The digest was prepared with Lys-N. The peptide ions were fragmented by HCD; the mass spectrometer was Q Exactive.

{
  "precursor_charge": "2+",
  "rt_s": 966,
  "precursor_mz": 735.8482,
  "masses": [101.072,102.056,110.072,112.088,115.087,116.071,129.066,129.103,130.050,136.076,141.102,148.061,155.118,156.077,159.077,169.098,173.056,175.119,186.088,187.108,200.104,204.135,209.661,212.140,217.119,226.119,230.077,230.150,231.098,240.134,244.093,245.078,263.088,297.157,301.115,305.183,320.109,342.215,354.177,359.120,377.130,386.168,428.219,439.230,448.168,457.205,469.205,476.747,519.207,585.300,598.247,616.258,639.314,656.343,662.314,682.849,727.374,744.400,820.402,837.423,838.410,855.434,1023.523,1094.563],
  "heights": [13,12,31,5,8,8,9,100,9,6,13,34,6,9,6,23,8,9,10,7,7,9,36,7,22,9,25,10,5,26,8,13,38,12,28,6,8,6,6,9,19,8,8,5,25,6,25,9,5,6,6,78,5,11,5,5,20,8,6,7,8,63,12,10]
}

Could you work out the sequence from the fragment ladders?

The precursor sits at m/z 735.8482 with charge 2+, so the neutral mass is 1469.682 Da.

y fragments, read from the C-terminus, starting with one water and one proton (19.018):
y1 148.061: +129.043 = E
y2 263.088: +115.027 = D
y3 320.109: +57.021 = G
y4 377.130: +57.021 = G
y5 448.168: +71.038 = A
y6 519.207: +71.039 = A
y7 616.258: +97.051 = P
Going from the last y ion to the whole peptide (MH+): 854.43 = an unresolved gap

The b ladder begins at 1.007 (a proton) and is read from the N-terminus:
b 342.215: +341.208 = an unresolved gap
b 585.300: +243.085 = a gap, perhaps D + Q, or E + N, or G + W
b 656.343: +71.043 = A
b 727.374: +71.031 = A
b 855.434: +128.060 = Q
b 1023.523: +168.089 = a gap, perhaps A + P
b 1094.563: +71.040 = A

What the steps support is <gap 341.208><gap 243.085>AAQPAAGGDE; they leave the rest open.

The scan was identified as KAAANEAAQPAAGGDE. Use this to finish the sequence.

Gap 341.208 -> KAAA (341.206)
Gap 243.085 -> NE (243.086)
The whole peptide comes to 1469.675 Da, against 1469.682 measured.

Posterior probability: 99%
Ions assigned: {"y7": 616.258, "b9": 855.434, "y2": 263.088, "y1": 148.061, "internal AGGD": 301.115, "internal PAA": 240.134, "internal PAAGGD": 469.205, "internal GGD": 230.077, "y5": 448.168, "internal PA": 169.098, "b8": 727.374, "y4": 377.130, "immonium Q": 101.072, "internal PA-CO": 141.102, "y2-H2O": 245.078, "immonium E": 102.056, "b11": 1023.523, "internal AQP": 297.157, "b7": 656.343, "internal AN": 186.088, "b12": 1094.563, "y1-H2O": 130.050, "internal QP": 226.119, "y4-H2O": 359.120, "internal AG": 129.066, "b10++": 476.747, "internal GD": 173.056, "b9-NH3": 838.410, "internal AANE": 386.168, "y3": 320.109, "internal NE": 244.093, "b9++": 428.219, "b9-H2O": 837.423, "internal AQ": 200.104, "internal PAAGG": 354.177, "b6": 585.300, "y7-H2O": 598.247, "b4": 342.215, "b15++": 662.314, "b5-NH3": 439.230, "b7-NH3": 639.314, "y6": 519.207}